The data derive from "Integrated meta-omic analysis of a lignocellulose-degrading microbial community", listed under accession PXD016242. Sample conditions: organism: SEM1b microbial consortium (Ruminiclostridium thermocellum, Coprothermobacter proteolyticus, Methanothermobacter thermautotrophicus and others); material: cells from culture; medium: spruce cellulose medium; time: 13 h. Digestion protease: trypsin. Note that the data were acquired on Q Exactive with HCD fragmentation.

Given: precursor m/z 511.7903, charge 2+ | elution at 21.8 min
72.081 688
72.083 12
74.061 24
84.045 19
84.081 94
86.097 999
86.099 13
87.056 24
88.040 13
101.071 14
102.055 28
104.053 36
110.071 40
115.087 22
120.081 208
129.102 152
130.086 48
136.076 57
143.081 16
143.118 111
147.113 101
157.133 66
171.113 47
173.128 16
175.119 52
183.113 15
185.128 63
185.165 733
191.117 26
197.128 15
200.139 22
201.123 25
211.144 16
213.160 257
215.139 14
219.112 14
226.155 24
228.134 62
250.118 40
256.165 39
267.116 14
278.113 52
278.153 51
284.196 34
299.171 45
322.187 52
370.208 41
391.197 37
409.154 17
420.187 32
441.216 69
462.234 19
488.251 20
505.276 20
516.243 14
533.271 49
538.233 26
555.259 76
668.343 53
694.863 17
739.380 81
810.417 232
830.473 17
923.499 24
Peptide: VLAAINYMK
Posterior probability: 0.99
Alternative assignments: nothing close
Molecular formula: C47H79N11O12S | Calculated monoisotopic mass: 1021.5630 Da | Mass error: +2.9 ppm | Share of listed intensity explained: 82% | Bonds covered: 8 of 8 | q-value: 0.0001 | Organism: Acetivibrio thermocellus
Explained peaks:
V immonium 72.081
K-NH3 immonium 84.081
L/I immonium 86.097
N immonium 87.056
M immonium 104.053
int(AA-CO) 115.087
y1-H2O 129.102
y1-NH3 130.086
Y immonium 136.076
int(AA) 143.081
y1 147.113
int(LA-CO) 157.133
int(LA) 185.128
a2 185.165
int(IN-CO) 200.139
b2 213.160
int(IN) 228.134
int(NY-CO) 250.118
int(LAA) 256.165
int(NY) 278.113
y2 278.153
b3 284.196
int(AIN) 299.171
int(AAIN) 370.208
int(INY) 391.197
int(NYM) 409.154
y3 441.216
int(AINY) 462.234
y4-NH3 538.233
y4 555.259
y5 668.343
y6 739.380
y7 810.417
y8 923.499